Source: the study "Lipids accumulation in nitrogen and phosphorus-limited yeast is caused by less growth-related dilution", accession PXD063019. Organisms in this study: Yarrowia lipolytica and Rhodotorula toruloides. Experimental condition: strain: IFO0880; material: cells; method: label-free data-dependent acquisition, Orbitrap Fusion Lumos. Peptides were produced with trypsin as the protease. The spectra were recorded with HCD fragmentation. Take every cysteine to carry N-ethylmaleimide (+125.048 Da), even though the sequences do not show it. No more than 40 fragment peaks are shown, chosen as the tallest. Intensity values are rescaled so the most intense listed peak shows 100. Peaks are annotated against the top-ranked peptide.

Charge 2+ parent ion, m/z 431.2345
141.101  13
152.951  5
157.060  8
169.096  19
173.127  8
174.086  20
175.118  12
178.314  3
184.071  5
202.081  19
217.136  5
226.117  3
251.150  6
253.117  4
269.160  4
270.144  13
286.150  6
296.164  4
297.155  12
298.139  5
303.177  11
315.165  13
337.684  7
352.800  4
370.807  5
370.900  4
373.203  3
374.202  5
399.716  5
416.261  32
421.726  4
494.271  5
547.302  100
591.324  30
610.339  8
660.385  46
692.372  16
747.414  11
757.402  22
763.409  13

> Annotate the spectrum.
y1 at 175.12 | y2 at 303.18 | y3 at 416.26 | y4 at 547.30 | y5 at 660.39 | y6 at 747.41 | b2 at 202.08 | b3 at 315.17 | y2-NH3 at 286.15 | b2-H2O at 184.07 | b3-H2O at 297.16 | b3-NH3 at 298.14 | a2 at 174.09

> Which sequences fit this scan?
NSIMIQR
Reliability: 99%

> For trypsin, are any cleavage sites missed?
Zero missed sites.